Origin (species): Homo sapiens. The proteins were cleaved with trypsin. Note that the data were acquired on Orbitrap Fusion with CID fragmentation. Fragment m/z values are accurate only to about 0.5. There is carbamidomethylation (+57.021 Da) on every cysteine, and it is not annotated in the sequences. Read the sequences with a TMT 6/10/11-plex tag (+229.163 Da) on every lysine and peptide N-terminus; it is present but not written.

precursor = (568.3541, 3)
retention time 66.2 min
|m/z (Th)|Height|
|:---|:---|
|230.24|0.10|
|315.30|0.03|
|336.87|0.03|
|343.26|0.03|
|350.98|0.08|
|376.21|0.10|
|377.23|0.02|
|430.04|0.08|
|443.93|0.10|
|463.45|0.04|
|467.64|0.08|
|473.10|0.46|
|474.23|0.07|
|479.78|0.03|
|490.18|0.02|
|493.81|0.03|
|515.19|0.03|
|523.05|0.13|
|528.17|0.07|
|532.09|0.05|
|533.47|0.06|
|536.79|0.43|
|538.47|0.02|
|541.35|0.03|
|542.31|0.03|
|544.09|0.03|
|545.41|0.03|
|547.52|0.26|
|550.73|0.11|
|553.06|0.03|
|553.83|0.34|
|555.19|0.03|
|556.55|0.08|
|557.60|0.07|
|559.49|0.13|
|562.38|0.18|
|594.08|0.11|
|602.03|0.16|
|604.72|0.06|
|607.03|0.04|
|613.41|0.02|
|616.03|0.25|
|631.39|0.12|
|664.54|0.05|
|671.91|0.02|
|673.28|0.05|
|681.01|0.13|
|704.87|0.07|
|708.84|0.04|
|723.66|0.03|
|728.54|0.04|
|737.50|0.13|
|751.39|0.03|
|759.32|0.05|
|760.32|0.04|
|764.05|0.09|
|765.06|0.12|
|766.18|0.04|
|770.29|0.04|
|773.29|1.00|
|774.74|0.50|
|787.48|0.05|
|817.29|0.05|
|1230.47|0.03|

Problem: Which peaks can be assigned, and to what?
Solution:
376.21,y(1)
473.10,y(2)
631.39,y(4)
817.29,y(6)
681.01,y(8)^2
343.26,b(1)
443.93,b(3)^2
536.79,b(5)^2
616.03,b(7)^2
664.54,b(8)^2
315.30,a(1)
562.38,p-18^3
377.23,y(1) 13C
474.23,y(2) 13C

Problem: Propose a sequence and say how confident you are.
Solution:
* LKWGEGTPK [0.99]

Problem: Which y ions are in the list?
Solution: y1, y2, y4, y6 and y8.

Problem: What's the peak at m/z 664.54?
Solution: The peak at m/z 664.54 is b(8)^2: the first 8 residues (LKWGEGTP), charge 2+.

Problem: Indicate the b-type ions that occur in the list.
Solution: b1, b3, b5, b7 and b8.

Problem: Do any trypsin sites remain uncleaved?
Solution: Number missed: 1, directly after K2.